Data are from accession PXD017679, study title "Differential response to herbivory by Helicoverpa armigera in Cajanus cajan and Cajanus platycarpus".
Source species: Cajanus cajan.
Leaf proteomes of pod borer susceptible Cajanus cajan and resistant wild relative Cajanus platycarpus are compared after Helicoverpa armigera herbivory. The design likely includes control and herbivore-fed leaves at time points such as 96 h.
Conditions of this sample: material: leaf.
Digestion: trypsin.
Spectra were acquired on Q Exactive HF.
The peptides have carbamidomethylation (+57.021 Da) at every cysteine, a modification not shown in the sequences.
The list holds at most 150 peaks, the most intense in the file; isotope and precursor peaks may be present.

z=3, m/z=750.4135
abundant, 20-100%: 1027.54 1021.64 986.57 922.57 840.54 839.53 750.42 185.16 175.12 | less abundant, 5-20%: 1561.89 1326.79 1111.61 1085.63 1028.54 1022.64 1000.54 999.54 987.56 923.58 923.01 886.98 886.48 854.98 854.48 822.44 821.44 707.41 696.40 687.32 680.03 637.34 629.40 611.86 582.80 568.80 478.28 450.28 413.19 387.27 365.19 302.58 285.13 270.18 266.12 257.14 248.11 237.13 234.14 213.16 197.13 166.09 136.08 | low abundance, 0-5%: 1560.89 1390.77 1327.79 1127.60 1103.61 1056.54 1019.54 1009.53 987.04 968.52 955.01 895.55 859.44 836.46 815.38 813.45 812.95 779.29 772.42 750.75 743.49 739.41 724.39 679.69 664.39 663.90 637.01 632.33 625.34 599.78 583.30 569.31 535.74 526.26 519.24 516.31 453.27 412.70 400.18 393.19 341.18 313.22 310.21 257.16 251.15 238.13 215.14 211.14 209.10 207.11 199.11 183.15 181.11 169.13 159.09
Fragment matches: 175.12 is y1 +R, 387.27 is y3 +IV, 516.31 is y4 +E, 629.40 is y5 +L, 839.53 is y7 +PL, 986.57 is y8 +M(+15.99), 1085.63 is y9 +V, 611.86 is y10++ +H, 739.41 is y13++ +SPA, 812.95 is y14++ +F, 886.48 is y15++ +F, 955.01 is y16++ +H, 679.69 is y18+++ +GA, 213.16 is b2 +IV, 270.18 is b3 +G, 478.28 is b5 +AH, 625.34 is b6 +F, 772.42 is b7 +F, 859.44 is b8 +S, 1027.54 is b10 +PA, 582.80 is b11++ +H, 632.33 is b12++ +V, 257.16 is y2-NH3, 922.57 is y8-CH4SO, 1021.64 is y9-CH4SO, 1326.79 is y12-CH4SO, 707.41 is y13-CH4SO++, 1560.89 is y14-CH4SO, 854.48 is y15-CH4SO++, 923.01 is y16-CH4SO++, 1009.53 is b10-H2O, 185.16 is a2, 450.28 is a5, 999.54 is a10, 750.42 is precursor+++, 181.11 is AH-CO internal, 183.15 is PL-CO internal, 209.10 is AH internal, 211.14 is PL internal, 237.13 is HV internal, 257.14 is HF-CO internal, 266.12 is GAH internal, 285.13 is HF internal, 365.19 is VGAH internal, 393.19 is SPAH internal, 413.19 is GAHF internal, 453.27 is PLLE internal, 519.24 is HFFS internal, 583.30 is b11++ M+1, 680.03 is y18+++ M+1, 750.75 is precursor+++ M+1, 813.45 is y14++ M+1, 840.54 is y7 M+1, 854.98 is y15-CH4SO++ M+1, 886.98 is y15++ M+1, 923.58 is y8-CH4SO M+1, 1000.54 is a10 M+1, 1022.64 is y9-CH4SO M+1, 1028.54 is b10 M+1, 1327.79 is y12-CH4SO M+1, 1561.89 is y14-CH4SO M+1
Potential peptides: {"IVGAHFFSPAHVM(+15.99)PLLEIVR": "almost certain"}
Mods: oxidation on M13 | Elemental formula: C106H165N27O25S | Monoisotopic mass: 2248.2191 Da | Error: -0.2 ppm | Intensity explained: 75% | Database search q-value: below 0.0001 | Residues the ladder does not order: I1-V2, P9-A10, P14-L15, I18-V19